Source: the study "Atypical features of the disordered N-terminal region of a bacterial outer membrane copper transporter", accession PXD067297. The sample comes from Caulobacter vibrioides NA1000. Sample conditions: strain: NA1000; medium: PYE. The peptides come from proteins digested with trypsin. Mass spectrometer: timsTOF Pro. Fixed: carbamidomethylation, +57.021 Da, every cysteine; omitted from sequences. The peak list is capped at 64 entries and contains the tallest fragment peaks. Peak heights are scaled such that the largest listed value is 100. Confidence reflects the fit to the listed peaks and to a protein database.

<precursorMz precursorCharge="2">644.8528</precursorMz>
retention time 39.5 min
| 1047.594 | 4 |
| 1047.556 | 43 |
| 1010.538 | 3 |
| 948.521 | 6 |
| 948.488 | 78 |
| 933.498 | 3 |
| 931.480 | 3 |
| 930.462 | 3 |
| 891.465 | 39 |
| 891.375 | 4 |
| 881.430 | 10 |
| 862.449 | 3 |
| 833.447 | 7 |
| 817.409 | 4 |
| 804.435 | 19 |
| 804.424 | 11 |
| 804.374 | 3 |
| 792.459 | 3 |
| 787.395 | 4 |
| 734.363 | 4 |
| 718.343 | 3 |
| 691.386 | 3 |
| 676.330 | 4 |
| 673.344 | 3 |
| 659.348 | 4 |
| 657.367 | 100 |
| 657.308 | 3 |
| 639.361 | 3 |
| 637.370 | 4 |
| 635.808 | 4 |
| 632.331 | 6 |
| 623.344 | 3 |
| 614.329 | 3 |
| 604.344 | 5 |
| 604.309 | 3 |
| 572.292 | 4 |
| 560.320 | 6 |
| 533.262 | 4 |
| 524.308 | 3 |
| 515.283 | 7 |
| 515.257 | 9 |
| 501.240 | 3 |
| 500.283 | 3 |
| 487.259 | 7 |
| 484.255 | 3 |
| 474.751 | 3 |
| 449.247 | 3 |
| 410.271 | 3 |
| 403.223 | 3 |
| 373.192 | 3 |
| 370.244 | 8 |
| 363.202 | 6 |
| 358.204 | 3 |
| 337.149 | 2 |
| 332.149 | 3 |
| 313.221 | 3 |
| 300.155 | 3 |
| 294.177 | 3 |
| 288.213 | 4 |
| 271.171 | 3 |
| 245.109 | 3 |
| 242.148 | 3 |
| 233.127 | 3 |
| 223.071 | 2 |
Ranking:
- AGIVGSFPSLNAR [near certain]
PTMs: none | Molecular formula: C57H93N17O17 | Monoisotopic mass: 1287.6935 Da | Precursor mass error: -1.9 ppm | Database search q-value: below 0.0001 | Taxon: Caulobacter vibrioides | Precursor neutral mass: 1287.691 Da | Residues the ladder does not order: A1-I3, S9-R13
Peak annotations:
| 1047.594 | 4 | [unassigned]
| 1047.556 | 43 | [y10]
| 1010.538 | 3 | [unassigned]
| 948.521 | 6 | [unassigned]
| 948.488 | 78 | [y9]
| 933.498 | 3 | [unassigned]
| 931.480 | 3 | [unassigned]
| 930.462 | 3 | [unassigned]
| 891.465 | 39 | [y8]
| 891.375 | 4 | [unassigned]
| 881.430 | 10 | [unassigned]
| 862.449 | 3 | [unassigned]
| 833.447 | 7 | [unassigned]
| 817.409 | 4 | [unassigned]
| 804.435 | 19 | [y7]
| 804.424 | 11 | [unassigned]
| 804.374 | 3 | [unassigned]
| 792.459 | 3 | [unassigned]
| 787.395 | 4 | [unassigned]
| 734.363 | 4 | [unassigned]
| 718.343 | 3 | [unassigned]
| 691.386 | 3 | [unassigned]
| 676.330 | 4 | [unassigned]
| 673.344 | 3 | [unassigned]
| 659.348 | 4 | [unassigned]
| 657.367 | 100 | [y6]
| 657.308 | 3 | [unassigned]
| 639.361 | 3 | [y6-H2O]
| 637.370 | 4 | [unassigned]
| 635.808 | 4 | [unassigned]
| 632.331 | 6 | [b7]
| 623.344 | 3 | [unassigned]
| 614.329 | 3 | [b7-H2O]
| 604.344 | 5 | [a7]
| 604.309 | 3 | [unassigned]
| 572.292 | 4 | [unassigned]
| 560.320 | 6 | [y5]
| 533.262 | 4 | [unassigned]
| 524.308 | 3 | [unassigned]
| 515.283 | 7 | [y10-H2O²⁺]
| 515.257 | 9 | [unassigned]
| 501.240 | 3 | [unassigned]
| 500.283 | 3 | [unassigned]
| 487.259 | 7 | [unassigned]
| 484.255 | 3 | [unassigned]
| 474.751 | 3 | [y9²⁺]
| 449.247 | 3 | [unassigned]
| 410.271 | 3 | [unassigned]
| 403.223 | 3 | [unassigned]
| 373.192 | 3 | [unassigned]
| 370.244 | 8 | [unassigned]
| 363.202 | 6 | [unassigned]
| 358.204 | 3 | [unassigned]
| 337.149 | 2 | [unassigned]
| 332.149 | 3 | [unassigned]
| 313.221 | 3 | [unassigned]
| 300.155 | 3 | [unassigned]
| 294.177 | 3 | [unassigned]
| 288.213 | 4 | [unassigned]
| 271.171 | 3 | [unassigned]
| 245.109 | 3 | [unassigned]
| 242.148 | 3 | [b3]
| 233.127 | 3 | [unassigned]
| 223.071 | 2 | [unassigned]